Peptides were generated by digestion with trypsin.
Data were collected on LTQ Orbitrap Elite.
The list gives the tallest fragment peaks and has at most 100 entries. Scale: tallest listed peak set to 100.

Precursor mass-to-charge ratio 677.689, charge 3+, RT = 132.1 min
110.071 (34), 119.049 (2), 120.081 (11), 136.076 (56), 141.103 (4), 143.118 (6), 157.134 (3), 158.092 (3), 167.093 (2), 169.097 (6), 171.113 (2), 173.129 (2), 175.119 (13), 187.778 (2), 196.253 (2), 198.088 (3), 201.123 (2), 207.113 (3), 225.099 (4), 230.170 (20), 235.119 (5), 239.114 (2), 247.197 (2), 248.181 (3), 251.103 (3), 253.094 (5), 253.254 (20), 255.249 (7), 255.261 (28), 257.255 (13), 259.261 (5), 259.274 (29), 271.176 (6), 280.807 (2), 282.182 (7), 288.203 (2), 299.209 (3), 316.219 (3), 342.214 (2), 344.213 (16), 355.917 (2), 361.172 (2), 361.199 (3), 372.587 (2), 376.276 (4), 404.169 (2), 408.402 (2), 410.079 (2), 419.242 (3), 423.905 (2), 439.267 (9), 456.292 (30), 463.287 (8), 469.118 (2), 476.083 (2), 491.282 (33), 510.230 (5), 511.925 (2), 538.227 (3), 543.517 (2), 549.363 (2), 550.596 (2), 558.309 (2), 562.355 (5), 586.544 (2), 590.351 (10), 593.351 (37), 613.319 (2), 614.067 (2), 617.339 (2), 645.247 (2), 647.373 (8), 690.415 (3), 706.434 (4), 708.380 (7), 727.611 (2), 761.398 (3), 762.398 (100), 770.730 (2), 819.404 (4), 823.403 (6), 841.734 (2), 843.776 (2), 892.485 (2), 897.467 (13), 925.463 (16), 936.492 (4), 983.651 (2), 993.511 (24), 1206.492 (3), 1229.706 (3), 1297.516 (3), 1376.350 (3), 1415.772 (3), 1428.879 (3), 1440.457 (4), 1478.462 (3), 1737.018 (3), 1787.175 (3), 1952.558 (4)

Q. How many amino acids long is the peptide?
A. The peptide has 16 residues.

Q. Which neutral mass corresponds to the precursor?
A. With 1.00728 as the proton mass, (m/z − 1.00728) × 3 = 2030.045 Da.

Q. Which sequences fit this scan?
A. [+229.1629]-NFVGDYIGLDDHPALR
Confidence in the match: 99%

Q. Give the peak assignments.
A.
ion	m/z
y1	175.119
y2	288.203
y4	456.292
y5	593.351
y6	708.380
y7	823.403
y8	936.492
y9	993.511
b1	344.213
b2	491.282
b3	590.351
b4	647.373
b5	762.398
b6	925.463
y1-NH3	158.092
y2-NH3	271.176
y3-NH3	342.214
y4-NH3	439.267
a1	316.219
a2	463.287
a3	562.355
a6	897.467
int PA-CO	141.103
int IG-CO	143.118
int PA	169.097
int IG	171.113
int DH-CO	225.099
int HP	235.119
int DH	253.094
int PAL	282.182
int HPAL	419.242
H immonium	110.071
F immonium	120.081
Y immonium	136.076
whole tag	230.170

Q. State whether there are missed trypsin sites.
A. No, none.

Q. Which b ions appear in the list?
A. b1, b2, b3, b4, b5 and b6.

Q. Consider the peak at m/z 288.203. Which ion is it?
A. m/z 288.203 is y2: the last 2 residues (LR), charge 1+.